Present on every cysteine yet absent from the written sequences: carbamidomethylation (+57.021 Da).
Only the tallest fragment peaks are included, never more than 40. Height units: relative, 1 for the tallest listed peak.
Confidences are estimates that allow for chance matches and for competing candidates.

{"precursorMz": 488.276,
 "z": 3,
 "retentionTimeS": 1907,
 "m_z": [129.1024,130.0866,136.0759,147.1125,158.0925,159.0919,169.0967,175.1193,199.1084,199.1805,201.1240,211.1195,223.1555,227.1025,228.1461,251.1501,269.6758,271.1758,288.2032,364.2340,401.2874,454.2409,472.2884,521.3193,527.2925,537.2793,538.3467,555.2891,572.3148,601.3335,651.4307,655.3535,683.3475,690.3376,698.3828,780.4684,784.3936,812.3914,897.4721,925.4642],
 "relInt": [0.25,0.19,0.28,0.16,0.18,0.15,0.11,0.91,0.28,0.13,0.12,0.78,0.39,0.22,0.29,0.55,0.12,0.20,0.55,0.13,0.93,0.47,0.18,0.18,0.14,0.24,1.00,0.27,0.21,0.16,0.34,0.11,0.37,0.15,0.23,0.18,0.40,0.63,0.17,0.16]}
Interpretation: ARPETQELHILR
Conf.: high, 99%
Molecular formula: C63H107N21O19; Calculated monoisotopic mass: 1461.8052 Da; Cleavages seen: 9 of 11; Protein's organism: Proteus mirabilis; Observed mass: 1461.806 Da; Stretches of unproven order: A1-R2, P3-E4
Fragment annotation:
y1	175.12
y2	288.20
y3	401.29
y4	538.35
y4^2	269.68
y5	651.43
y6	780.47
b2	228.15
b4	454.24
b5	555.29
b6	683.35
b7	812.39
y1-NH3	158.09
y2-NH3	271.18
y4-NH3	521.32
b2-NH3	211.12
b5-H2O	537.28
a5	527.29
a6	655.35
a7	784.39
internal PE-CO	199.11
internal LH-CO	223.16
internal PE	227.10
internal LH	251.15
internal LHI	364.23

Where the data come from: The study's record names Candida albicans and Proteus mirabilis HI4320. The sample: strain: HI4320; medium: KBM cell culture medium; treatment: none (unconditioned medium); time: 5 h. Protease: trypsin. The mass spectrometer was Q Exactive HF.